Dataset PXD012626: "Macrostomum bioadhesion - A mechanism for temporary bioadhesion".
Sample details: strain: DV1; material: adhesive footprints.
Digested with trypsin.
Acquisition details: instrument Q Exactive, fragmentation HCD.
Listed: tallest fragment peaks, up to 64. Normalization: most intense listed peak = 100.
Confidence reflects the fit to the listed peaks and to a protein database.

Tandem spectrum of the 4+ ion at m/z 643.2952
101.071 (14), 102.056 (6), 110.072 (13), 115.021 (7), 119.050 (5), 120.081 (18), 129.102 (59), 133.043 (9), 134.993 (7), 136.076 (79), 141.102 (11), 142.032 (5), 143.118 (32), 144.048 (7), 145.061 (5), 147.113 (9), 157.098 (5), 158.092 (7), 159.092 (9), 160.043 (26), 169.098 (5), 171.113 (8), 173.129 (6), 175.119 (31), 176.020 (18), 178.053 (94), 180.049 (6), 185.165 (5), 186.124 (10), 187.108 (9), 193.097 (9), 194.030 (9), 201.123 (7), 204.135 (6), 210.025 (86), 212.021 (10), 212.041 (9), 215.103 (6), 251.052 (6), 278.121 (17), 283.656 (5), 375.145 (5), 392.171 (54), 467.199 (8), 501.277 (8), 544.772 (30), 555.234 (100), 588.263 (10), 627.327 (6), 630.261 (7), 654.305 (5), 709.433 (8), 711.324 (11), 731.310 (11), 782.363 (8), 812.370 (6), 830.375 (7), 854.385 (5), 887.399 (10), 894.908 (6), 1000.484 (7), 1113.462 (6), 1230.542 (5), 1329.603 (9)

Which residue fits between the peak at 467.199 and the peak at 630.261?
Between the peaks lies a gap of 163.062, matching tyrosine (Y), for which the residue mass is 163.063.

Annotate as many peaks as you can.
175.119 -> y1 | 392.171 -> y3 | 555.234 -> y4 | 278.121 -> y4^2 | 654.305 -> y5 | 711.324 -> y6 | 782.363 -> y7 | 1113.462 -> y10 | 145.061 -> b2 | 467.199 -> b5 | 630.261 -> b6 | 731.310 -> b7 | 830.375 -> b8 | 887.399 -> b9 | 1000.484 -> b10 | 1230.542 -> b12 | 1329.603 -> b13 | 894.908 -> b17^2 | 158.092 -> y1-17 | 375.145 -> y3-17 | 812.370 -> b8-18 | 129.102 -> VG-28 internal | 143.118 -> GI-28 internal | 157.098 -> VG internal | 171.113 -> GI internal | 173.129 -> TV-28 internal | 187.108 -> DV-28 internal | 201.123 -> TV internal | 215.103 -> DV internal | 102.056 -> E immonium | 110.072 -> H immonium | 133.043 -> C(cam) immonium | 136.076 -> Y immonium

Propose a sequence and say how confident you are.
GSANHYTVGIDDVKESDAGVYGC[Carbamidomethyl]R (99%)